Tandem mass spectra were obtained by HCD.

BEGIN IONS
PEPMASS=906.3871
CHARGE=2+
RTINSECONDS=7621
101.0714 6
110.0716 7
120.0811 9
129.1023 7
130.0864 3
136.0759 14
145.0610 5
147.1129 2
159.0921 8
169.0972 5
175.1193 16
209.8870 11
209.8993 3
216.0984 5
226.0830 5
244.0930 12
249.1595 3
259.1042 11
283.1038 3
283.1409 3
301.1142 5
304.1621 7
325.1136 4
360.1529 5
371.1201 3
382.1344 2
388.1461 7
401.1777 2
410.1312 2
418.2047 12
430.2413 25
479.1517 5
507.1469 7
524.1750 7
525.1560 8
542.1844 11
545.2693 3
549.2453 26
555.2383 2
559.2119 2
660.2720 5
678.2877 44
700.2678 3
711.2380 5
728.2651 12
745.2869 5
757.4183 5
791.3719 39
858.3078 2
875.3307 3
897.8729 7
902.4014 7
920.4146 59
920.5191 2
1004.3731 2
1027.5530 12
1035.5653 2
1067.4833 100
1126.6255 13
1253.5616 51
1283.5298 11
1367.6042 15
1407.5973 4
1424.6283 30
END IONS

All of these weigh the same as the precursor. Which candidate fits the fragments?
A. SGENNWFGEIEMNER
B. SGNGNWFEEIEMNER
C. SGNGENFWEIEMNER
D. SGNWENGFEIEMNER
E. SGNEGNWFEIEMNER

E
b and y ions with a match: 10 for A, 9 for B, 12 for C, 12 for D and 16 for E.

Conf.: confident, 99%
Fragment ions: 120.08 is immonium F; 145.06 is b2+; 159.09 is immonium W; 175.12 is y1+; 216.10 is int NE-CO; 226.08 is int NE-H2O; 244.09 is int NE; 259.10 is b3+; 283.10 is int GNE-H2O; 301.11 is int GNE; 304.16 is y2+; 360.15 is a4+; 371.12 is b4-NH3+; 388.15 is b4+; 401.18 is y3-NH3+; 418.20 is y3+; 542.18 is b6-NH3+; 549.25 is y4+; 559.21 is b6+; 660.27 is y5-H2O+; 678.29 is y5+; 728.27 is b7-NH3+; 745.29 is b7+; 791.37 is y6+; 875.33 is b8-NH3+; 897.87 is prec-NH3++; 902.40 is y7-H2O+; 920.41 is y7+; 1004.37 is b9-NH3+; 1067.48 is y8+; 1253.56 is y9+; 1367.60 is y10+; 1407.60 is y11-NH3+; 1424.63 is y11+